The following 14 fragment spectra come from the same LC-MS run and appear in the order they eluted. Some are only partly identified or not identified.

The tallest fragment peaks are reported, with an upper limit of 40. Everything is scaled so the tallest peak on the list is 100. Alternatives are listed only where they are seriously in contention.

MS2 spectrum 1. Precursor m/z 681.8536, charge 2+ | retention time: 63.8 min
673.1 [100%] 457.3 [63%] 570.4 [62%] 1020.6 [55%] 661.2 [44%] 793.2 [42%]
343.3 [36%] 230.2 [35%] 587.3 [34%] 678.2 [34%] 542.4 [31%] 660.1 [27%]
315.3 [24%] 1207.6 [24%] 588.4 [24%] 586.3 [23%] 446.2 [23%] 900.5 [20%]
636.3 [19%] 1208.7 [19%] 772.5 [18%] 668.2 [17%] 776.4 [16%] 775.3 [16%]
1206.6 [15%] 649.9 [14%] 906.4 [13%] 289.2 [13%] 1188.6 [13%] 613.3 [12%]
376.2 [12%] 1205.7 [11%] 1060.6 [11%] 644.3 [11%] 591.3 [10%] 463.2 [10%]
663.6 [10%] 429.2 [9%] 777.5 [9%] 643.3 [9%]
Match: [TMT6plex]-INLN[Deamidated]SQC[Carbamidomethyl]QR
Reliability: near certain
Stretches of unproven order: none
Peak identities:
673.1  prec-H2O^2+
457.3  b2
570.4  b3
1020.6  y8
793.2  y6
343.3  b1
678.2  y5
542.4  a3
315.3  a1
446.2  y3-NH3
900.5  b6
772.5  b5
776.4  y6-NH3
775.3  y6-H2O
906.4  y7
1188.6  b8
1060.6  b7
591.3  y4
463.2  y3
429.2  a2
777.5  y6-NH3 isotope

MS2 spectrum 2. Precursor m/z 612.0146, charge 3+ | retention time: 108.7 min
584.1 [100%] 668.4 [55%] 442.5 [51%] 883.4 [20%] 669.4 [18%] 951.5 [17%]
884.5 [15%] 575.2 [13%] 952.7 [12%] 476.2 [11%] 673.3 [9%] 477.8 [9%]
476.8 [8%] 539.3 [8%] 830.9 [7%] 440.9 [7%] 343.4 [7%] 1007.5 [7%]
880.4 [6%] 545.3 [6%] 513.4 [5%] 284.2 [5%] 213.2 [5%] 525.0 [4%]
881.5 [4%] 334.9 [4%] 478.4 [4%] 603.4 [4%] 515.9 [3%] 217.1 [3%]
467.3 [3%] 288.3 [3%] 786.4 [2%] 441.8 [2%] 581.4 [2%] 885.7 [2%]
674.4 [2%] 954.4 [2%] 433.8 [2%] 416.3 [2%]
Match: [TMT6plex]-IPVQ[Deamidated]PDAPIQEQLR
Reliability: near certain
Stretches of unproven order: P2-V3, P5-D6, L13-R14
Peak identities:
584.1  y10^2+
668.4  b4
442.5  y7^2+
883.4  y7
669.4  b4 isotope
951.5  b7
575.2  y10-NH3^2+ or y10-H2O^2+
952.7  b7 isotope
476.2  b7^2+
673.3  y5
477.8  y8^2+
539.3  b3
343.4  b1
880.4  b6
545.3  y4
525.0  b8^2+
881.5  b6 isotope
515.9  b8-H2O^2+
467.3  b7-H2O^2+
288.3  y2
786.4  y6
581.4  b9^2+
674.4  y5 isotope
954.4  y8
416.3  y3

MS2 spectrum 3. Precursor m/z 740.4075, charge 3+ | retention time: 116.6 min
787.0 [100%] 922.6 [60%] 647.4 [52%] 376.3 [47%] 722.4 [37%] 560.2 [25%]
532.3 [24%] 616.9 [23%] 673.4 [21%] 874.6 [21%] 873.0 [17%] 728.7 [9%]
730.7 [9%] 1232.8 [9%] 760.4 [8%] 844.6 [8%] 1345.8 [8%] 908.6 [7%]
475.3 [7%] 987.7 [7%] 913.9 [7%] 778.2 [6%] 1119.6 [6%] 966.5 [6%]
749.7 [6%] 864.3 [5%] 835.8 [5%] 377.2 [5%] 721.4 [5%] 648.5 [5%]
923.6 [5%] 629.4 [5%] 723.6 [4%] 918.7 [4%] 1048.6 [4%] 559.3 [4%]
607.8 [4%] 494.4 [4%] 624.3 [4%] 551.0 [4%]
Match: [TMT6plex]-SNQYPNN[Deamidated]ALLNIDGVK[TMT6plex]
Reliability: toss-up
Other candidates: [TMT6plex]-SNQYPN[Deamidated]NALLNIDGVK[TMT6plex] (toss-up)
Peak identities, taking the likeliest candidate:
787.0  b12^2+
922.6  b15^2+
647.4  y4
376.3  y1
722.4  b4
560.2  b8^2+
532.3  y3
616.9  b9^2+
673.4  b10^2+
874.6  y6
873.0  b14^2+
730.7  b11^2+
1232.8  b9
760.4  y5
844.6  b13^2+
1345.8  b10
475.3  y2
987.7  y7
778.2  b12-H2O^2+
1119.6  b8
749.7  y12^2+
377.2  y1 isotope
648.5  y4 isotope
629.4  y4-H2O
1048.6  b7
559.3  b3
494.4  y7^2+
551.0  y8^2+

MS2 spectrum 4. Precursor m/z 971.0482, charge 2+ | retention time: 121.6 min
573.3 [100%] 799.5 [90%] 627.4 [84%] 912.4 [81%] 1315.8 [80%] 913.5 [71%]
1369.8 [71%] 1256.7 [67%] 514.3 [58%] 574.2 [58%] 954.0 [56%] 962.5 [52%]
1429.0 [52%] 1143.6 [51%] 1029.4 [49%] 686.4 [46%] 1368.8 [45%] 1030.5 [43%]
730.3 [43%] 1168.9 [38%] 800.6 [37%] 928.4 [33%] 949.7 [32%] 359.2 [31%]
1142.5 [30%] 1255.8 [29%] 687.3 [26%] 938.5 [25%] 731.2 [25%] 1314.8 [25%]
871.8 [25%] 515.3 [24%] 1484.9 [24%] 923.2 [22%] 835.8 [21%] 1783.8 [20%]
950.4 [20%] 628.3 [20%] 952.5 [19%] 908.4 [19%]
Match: [TMT6plex]-EVDIIITTAQ[Deamidated]IPNQR
Reliability: very likely
Stretches of unproven order: V2-D3, T8-Q10, P12-R15
Peak identities:
573.3  b3
799.5  b5
627.4  y5
514.3  y4
1029.4  y9
686.4  b4
1368.8  y12
800.6  b5 isotope
928.4  y8
359.2  b1
1142.5  y10
1255.8  y11
687.3  b4 isotope
1314.8  b10
628.3  y5 isotope

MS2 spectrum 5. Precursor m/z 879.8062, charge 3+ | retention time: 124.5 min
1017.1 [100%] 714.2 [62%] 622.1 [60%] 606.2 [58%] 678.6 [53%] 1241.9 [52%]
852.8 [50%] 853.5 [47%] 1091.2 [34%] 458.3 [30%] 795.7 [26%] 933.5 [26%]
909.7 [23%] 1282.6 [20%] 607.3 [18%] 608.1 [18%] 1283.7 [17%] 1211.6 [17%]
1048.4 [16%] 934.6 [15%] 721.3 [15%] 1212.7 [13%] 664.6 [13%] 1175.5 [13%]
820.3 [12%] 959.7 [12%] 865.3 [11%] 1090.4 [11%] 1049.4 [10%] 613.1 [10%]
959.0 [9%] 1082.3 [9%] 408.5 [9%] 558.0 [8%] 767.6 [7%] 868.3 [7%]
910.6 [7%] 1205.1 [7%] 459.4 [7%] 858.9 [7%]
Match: [TMT6plex]-IN[Deamidated]K[TMT6plex]PTTQIAYDLVDMGENR
Reliability: very likely
Stretches of unproven order: I1-N2, P4-T6, G16-E17, N18-R19
Peak identities:
1017.1  b14^2+
714.2  b9^2+
622.1  b7^2+
606.2  y5
678.6  b8^2+
852.8  b11^2+
458.3  b2
795.7  b10^2+
933.5  y8
909.7  b12^2+
1282.6  y11
607.3  y5 isotope
1283.7  y11 isotope
1211.6  y10
1048.4  y9
934.6  y8 isotope
721.3  y6
1212.7  y10 isotope
1175.5  b17^2+
820.3  y7
1090.4  y17^2+
1049.4  y9 isotope
959.0  b13^2+
1082.3  b15^2+
408.5  b3^2+
558.0  b6^2+
459.4  b2 isotope

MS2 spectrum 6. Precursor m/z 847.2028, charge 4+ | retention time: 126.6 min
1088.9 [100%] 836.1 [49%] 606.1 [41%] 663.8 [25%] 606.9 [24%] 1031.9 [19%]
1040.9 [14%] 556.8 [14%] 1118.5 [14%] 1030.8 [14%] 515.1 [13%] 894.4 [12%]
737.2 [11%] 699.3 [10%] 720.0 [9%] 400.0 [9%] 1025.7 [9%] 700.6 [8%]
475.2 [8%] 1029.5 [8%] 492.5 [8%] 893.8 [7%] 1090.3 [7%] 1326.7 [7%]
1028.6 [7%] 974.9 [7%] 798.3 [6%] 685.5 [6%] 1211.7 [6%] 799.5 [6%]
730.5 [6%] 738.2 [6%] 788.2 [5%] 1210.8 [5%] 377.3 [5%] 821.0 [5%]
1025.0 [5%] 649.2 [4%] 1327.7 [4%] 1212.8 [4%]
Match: [TMT6plex]-FPPQVQGQVPVVQGQQLPAEPQQ[Deamidated]QFAGPR
Reliability: long shot
Other candidates: [TMT6plex]-FPPQVQGQVPVVQGQQLPAEPQ[Deamidated]QQFAGPR (long shot); [TMT6plex]-FPPQVQGQVPVVQGQQLPAEPQQQ[Deamidated]FAGPR (long shot)
Peak identities, taking the likeliest candidate:
1088.9  y20^2+
606.1  b9^2+
663.8  y12^2+
1030.8  b17^2+
515.1  y9^2+
699.3  b4
400.0  y4 or b5^2+
1029.5  y9
1326.7  y12
798.3  b5
1210.8  b9
377.3  b1
1327.7  y12 isotope

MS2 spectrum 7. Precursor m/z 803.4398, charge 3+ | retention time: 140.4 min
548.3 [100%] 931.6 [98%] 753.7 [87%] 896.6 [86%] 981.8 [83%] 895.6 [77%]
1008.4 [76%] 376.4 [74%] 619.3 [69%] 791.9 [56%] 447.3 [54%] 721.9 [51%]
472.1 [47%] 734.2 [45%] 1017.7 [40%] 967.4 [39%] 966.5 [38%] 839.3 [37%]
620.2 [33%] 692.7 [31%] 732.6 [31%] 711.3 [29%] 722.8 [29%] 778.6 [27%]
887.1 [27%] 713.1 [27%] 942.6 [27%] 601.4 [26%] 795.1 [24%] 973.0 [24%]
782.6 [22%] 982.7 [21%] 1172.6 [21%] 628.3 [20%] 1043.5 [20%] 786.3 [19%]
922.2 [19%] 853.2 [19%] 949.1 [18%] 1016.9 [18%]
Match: LHDFPGWLPNMASPLLATAK[TMT6plex]
Reliability: very likely
Stretches of unproven order: L1-W7, P9-S13
Peak identities:
548.3  y3
981.8  b18^2+
895.6  b16^2+
376.4  y1
619.3  y4
447.3  y2
721.9  y12^2+
472.1  y7^2+
734.2  b13^2+
966.5  b8
839.3  b15^2+
620.2  y4 isotope
732.6  y5
778.6  y13^2+
713.1  y12-H2O^2+
942.6  y7
601.4  y4-H2O
782.6  b14^2+
922.2  b17-H2O^2+
853.2  b7
1016.9  b19^2+

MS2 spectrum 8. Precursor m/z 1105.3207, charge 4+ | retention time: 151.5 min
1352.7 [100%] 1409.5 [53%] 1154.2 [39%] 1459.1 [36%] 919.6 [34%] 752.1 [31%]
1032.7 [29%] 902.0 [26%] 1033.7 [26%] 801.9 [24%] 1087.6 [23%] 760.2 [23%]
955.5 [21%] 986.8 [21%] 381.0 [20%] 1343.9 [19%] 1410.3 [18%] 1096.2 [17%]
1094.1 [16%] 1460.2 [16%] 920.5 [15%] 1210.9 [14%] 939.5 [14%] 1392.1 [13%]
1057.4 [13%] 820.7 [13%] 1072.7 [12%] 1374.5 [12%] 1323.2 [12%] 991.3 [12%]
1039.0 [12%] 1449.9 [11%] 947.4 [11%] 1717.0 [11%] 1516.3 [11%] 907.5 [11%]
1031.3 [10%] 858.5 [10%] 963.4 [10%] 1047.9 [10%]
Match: [TMT6plex]-TDC[Carbamidomethyl]TLVIGANDIVNPDALDNPASPIANM[Oxidation]PVIHAWEAK[TMT6plex] via the M+1 peak
Reliability: long shot
Other candidates: [TMT6plex]-TDC[Carbamidomethyl]TLVIGAN[Deamidated]DIVNPDALDNPASPIANM[Oxidation]PVIHAWEAK[TMT6plex] (long shot); [TMT6plex]-TDC[Carbamidomethyl]TLVIGANDIVN[Deamidated]PDALDNPASPIANM[Oxidation]PVIHAWEAK[TMT6plex] (long shot)
Peak identities, taking the likeliest candidate:
919.6  b6
752.1  b12^2+
1032.7  b7
1096.2  y18^2+
920.5  b6 isotope
939.5  y24^3+
1039.0  y17^2+
858.5  b14^2+

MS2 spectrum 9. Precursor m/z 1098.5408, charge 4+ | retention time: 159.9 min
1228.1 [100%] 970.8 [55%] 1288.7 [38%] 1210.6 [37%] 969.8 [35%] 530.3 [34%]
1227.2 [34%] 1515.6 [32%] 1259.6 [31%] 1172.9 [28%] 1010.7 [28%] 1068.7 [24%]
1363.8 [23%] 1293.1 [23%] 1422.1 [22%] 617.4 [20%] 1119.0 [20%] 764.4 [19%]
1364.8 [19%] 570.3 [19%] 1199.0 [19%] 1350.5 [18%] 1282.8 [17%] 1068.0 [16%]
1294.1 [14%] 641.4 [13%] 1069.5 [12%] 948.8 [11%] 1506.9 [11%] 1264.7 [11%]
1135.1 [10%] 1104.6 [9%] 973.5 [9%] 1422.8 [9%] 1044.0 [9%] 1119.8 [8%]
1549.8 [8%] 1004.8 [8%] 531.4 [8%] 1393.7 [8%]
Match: [TMT6plex]-QLVAN[Deamidated]GC[Carbamidomethyl]MC[Carbamidomethyl]VGEGSNMGC[Carbamidomethyl]TPEAIEVLQHAGLLFSPGK[TMT6plex]
Reliability: very likely
Stretches of unproven order: Q1-V3, N5-C7, G11-E12, G13-N15, P20-L32, P35-K37
Peak identities:
530.3  y3
1227.2  y21^2+
1363.8  b10
1293.1  y22^2+
1422.1  y25^2+
617.4  y4
1119.0  y19^2+
764.4  y5
1364.8  b10 isotope
570.3  b3
1199.0  y20^2+
1068.0  y18^2+
641.4  b4
1264.7  b9
1104.6  b8
973.5  b7
1549.8  b12
531.4  y3 isotope

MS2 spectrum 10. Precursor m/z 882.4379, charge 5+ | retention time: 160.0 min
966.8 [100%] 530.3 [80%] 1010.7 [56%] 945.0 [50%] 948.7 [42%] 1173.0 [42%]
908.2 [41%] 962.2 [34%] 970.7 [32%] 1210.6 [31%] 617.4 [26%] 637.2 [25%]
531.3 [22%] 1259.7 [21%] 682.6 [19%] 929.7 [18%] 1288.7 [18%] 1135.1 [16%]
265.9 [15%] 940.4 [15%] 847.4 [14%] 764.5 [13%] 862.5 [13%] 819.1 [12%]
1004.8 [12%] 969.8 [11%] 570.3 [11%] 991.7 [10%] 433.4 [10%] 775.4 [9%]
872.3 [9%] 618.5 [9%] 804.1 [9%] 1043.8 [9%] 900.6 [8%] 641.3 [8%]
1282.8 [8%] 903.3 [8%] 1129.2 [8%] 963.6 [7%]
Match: [TMT6plex]-QLVANGC[Carbamidomethyl]MC[Carbamidomethyl]VGEGSNM[Oxidation]GC[Carbamidomethyl]TPEAIEVLQHAGLLFSPGK[TMT6plex] via the M+2 peak
Reliability: long shot
Other candidates: [TMT6plex]-QLVANGC[Carbamidomethyl]M[Oxidation]C[Carbamidomethyl]VGEGSNMGC[Carbamidomethyl]TPEAIEVLQHAGLLFSPGK[TMT6plex] via the M+2 peak (long shot); [TMT6plex]-QLVAN[Deamidated]GC[Carbamidomethyl]MC[Carbamidomethyl]VGEGSNM[Oxidation]GC[Carbamidomethyl]TPEAIEVLQHAGLLFSPGK[TMT6plex] via the M+1 peak (long shot)
Peak identities, taking the likeliest candidate:
530.3  y3
617.4  y4
531.3  y3 isotope
265.9  y3^2+
764.5  y5
570.3  b3
433.4  y2
618.5  y4 isotope
641.3  b4

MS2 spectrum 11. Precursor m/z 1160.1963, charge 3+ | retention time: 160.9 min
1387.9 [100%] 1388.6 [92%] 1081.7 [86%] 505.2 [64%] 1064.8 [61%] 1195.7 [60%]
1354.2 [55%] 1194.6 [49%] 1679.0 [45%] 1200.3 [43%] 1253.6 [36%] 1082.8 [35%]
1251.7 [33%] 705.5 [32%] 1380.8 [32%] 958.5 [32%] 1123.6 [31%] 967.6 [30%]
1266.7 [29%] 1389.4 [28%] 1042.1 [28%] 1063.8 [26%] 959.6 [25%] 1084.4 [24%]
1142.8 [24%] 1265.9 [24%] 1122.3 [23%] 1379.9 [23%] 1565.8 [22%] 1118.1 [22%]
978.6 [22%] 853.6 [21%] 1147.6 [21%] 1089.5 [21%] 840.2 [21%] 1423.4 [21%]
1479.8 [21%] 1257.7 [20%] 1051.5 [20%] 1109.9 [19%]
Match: [TMT6plex]-NADMSEDMQQDAIDC[Carbamidomethyl]ATSALDN[Deamidated]FSIEK[TMT6plex]
Reliability: toss-up
Other candidates: [TMT6plex]-NADMSEDMQQ[Deamidated]DAIDC[Carbamidomethyl]ATSALDNFSIEK[TMT6plex] (long shot)
Peak identities, taking the likeliest candidate:
1387.9  b23^2+
505.2  y2
1195.7  y8
1679.0  b13
1251.7  b9
705.5  y4
1123.6  b8
967.6  y6
1266.7  y9
1063.8  b17^2+
1142.8  b19^2+
1379.9  b10
1565.8  b12
840.2  b13^2+

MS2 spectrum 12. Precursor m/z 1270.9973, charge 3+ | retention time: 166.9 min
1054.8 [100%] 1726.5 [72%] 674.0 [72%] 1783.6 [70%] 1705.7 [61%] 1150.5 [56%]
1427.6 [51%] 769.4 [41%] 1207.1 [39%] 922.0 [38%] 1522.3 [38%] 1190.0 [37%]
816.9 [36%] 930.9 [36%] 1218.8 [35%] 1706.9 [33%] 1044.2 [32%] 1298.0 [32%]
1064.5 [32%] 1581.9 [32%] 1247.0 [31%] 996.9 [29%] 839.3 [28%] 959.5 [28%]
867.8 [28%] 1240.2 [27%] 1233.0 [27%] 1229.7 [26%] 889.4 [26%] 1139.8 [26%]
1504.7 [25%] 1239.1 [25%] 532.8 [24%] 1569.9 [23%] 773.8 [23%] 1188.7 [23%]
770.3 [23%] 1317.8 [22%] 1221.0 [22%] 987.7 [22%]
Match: [TMT6plex]-ITLPDGTHLGNTDIVTLDGGSGEVFLGEVAIQ[Deamidated]DAR
Reliability: long shot
Other candidates: [TMT6plex]-ITLPDGTHLGNTDIVTLDGGSGEVFLGEVAIQDAR via the M+1 peak (long shot); [TMT6plex]-ITLPDGTHLGN[Deamidated]TDIVTLDGGSGEVFLGEVAIQDAR (long shot)
Peak identities, taking the likeliest candidate:
1783.6  b33^2+
1705.7  y17
769.4  b5
1706.9  y17 isotope
1064.5  b8
1247.0  b23^2+
839.3  b14^2+
959.5  y9
889.4  b15^2+
1504.7  y14
532.8  b8^2+
770.3  b5 isotope
1317.8  y26^2+

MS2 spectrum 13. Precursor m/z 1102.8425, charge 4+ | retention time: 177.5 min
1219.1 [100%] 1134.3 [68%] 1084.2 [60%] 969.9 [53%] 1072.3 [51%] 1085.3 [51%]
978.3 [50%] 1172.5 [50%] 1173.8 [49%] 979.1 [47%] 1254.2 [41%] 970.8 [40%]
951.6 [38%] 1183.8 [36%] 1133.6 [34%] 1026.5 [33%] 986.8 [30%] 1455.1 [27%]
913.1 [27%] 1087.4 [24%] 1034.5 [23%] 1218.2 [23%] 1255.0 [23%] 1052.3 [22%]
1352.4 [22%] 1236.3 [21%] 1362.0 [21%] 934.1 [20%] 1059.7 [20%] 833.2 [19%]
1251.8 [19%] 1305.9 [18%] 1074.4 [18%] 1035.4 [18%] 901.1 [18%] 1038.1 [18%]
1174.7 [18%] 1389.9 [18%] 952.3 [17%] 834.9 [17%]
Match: [TMT6plex]-DVTGTENLISQLDANTAAVVVQN[Deamidated]PTVFGHVIDMAPLAK[TMT6plex]
Reliability: toss-up
Other candidates: [TMT6plex]-DVTGTENLISQLDANTAAVVVQ[Deamidated]NPTVFGHVIDMAPLAK[TMT6plex] (long shot)
Peak identities, taking the likeliest candidate:
1219.1  y21^2+
1084.2  y18^2+
1072.3  b19^2+
1172.5  b9
1254.2  y22^2+
1133.6  y19^2+
1455.1  y26^2+
913.1  y15^2+
1087.4  y8
1034.5  y17^2+
1236.3  y33^3+
1362.0  y24^2+
1059.7  b8
901.1  b15^2+

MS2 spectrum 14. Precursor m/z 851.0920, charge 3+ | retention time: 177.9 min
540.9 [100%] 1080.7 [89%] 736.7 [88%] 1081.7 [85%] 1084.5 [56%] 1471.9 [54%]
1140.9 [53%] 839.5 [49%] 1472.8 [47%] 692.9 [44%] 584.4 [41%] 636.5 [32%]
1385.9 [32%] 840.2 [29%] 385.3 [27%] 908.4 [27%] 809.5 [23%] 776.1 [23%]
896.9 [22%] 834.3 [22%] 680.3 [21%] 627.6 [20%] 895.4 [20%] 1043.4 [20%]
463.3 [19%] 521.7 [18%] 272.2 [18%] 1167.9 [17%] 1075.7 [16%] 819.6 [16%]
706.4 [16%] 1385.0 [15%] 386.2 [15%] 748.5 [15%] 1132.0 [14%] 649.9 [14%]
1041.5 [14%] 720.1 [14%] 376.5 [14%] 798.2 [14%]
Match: [TMT6plex]-Q[Deamidated]ELFFFNDLSPGSC[Carbamidomethyl]FFLPR
Reliability: very likely
Stretches of unproven order: Q1-F4, F6-D8, P11-S13, C14-F16, P18-R19
Peak identities:
540.9  y9^2+
1080.7  y9
736.7  b10^2+
1084.5  b16^2+
1471.9  b10
1140.9  b17^2+
839.5  y6
1472.8  b10 isotope
692.9  b9^2+
584.4  y10^2+
636.5  b8^2+
385.3  y3
908.4  y7-H2O
776.1  b11-H2O^2+
895.4  b5
272.2  y2
1385.0  b9
748.5  b4

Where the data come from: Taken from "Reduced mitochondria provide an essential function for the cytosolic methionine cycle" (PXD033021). The sample analysed here came from Paratrimastix pyriformis. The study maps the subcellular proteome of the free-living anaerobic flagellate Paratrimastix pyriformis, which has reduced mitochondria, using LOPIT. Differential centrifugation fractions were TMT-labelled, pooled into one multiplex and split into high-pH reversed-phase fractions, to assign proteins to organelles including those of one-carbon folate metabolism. Experimental condition: material: cells; tmt channels: differential centrifugation subcellular fractions (LOPIT). Digestion was done with trypsin. Setup: Orbitrap Fusion, CID. Fragment tolerance: 0.5 m/z.